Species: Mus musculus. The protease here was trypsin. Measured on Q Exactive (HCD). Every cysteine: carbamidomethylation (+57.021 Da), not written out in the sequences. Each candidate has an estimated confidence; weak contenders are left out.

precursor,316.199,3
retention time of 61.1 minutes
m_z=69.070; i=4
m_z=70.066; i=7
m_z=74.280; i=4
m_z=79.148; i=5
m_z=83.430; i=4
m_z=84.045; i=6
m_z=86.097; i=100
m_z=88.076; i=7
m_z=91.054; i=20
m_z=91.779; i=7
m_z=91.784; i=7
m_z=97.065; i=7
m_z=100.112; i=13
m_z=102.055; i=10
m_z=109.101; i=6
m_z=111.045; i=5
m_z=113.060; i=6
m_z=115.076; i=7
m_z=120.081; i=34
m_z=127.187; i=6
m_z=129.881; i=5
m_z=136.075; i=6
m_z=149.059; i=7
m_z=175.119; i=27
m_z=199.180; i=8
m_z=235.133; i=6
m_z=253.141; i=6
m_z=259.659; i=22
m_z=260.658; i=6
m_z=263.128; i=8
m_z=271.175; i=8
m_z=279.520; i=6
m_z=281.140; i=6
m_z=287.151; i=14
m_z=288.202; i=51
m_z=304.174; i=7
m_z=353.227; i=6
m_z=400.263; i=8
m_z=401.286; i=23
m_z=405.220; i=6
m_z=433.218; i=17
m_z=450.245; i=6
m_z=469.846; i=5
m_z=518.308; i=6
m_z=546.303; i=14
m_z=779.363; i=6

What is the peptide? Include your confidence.
FREILLR (confidence 99%)

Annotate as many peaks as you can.
84.045: imm E-18
86.097: imm L/I
102.055: imm E
120.081: imm F
175.119: y1
271.175: y2-17
287.151: b2-17
288.202: y2
304.174: b2
400.263: y6(2+)
401.286: y3
405.220: a3
433.218: b3
518.308: a4
546.303: b4